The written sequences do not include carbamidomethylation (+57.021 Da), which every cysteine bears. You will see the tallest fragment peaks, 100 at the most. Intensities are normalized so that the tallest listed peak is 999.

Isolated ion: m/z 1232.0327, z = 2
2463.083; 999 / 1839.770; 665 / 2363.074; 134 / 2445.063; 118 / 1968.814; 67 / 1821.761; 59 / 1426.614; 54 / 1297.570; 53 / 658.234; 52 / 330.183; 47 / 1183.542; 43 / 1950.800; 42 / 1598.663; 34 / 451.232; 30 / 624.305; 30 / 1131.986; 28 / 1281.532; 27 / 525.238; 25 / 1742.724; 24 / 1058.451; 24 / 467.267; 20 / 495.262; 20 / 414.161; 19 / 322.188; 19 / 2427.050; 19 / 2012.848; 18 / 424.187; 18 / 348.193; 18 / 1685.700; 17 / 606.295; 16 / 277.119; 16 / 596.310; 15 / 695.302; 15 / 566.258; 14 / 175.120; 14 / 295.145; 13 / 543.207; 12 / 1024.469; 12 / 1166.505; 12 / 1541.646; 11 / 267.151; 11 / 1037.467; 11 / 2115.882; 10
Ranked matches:
1) VTFFEPGSGDEN[Deamidated]GTSNKEDEFR 0.90
Mods: deamidation on N12
Elemental formula: C105H151N27O42
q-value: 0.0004
Source protein: Double-stranded RNA-binding protein Staufen homolog 1 (STAU1, O95793)
Location: 383-404
Organism: Homo sapiens
Residues the ladder does not order: V1-T2, G13-T14, S15-K17
Annotated peaks:
| m/z | ion |
|---|---|
| 175.12 | y1 |
| 267.15 | int(FF-CO) |
| 277.12 | int(FE) |
| 295.15 | int(FF) |
| 322.19 | y2 |
| 330.18 | b3-H2O |
| 348.19 | b3 |
| 414.16 | int(PGSGD) |
| 424.19 | int(FFE) |
| 451.23 | y3 |
| 467.27 | a4 |
| 495.26 | b4 |
| 525.24 | int(TFFE) |
| 543.21 | int(PGSGDE) |
| 566.26 | y4 |
| 596.31 | a5 |
| 606.30 | b5-H2O |
| 624.31 | b5 |
| 695.30 | y5 |
| 1024.47 | y8 |
| 1037.47 | b10 |
| 1058.45 | y19(2+) |
| 1131.99 | y20(2+) |
| 1166.51 | b11 |
| 1281.53 | b12 |
| 1297.57 | y11 |
| 1426.61 | y12 |
| 1541.65 | y13 |
| 1598.66 | y14 |
| 1685.70 | y15 |
| 1742.72 | y16 |
| 1821.76 | y17-H2O |
| 1839.77 | y17 |
| 1950.80 | y18-H2O |
| 1968.81 | y18 |
| 2012.85 | b19 |
| 2115.88 | y19 |
| 2463.08 | parent |

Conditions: Sample source (organism): Homo sapiens. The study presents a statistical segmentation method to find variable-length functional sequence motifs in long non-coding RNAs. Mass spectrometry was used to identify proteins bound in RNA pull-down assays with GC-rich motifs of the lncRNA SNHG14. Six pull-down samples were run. The digestion used trypsin. The instrument in this experiment was Orbitrap Exploris 480. Fragments with a clear isotope pattern were recalculated as singly charged ions.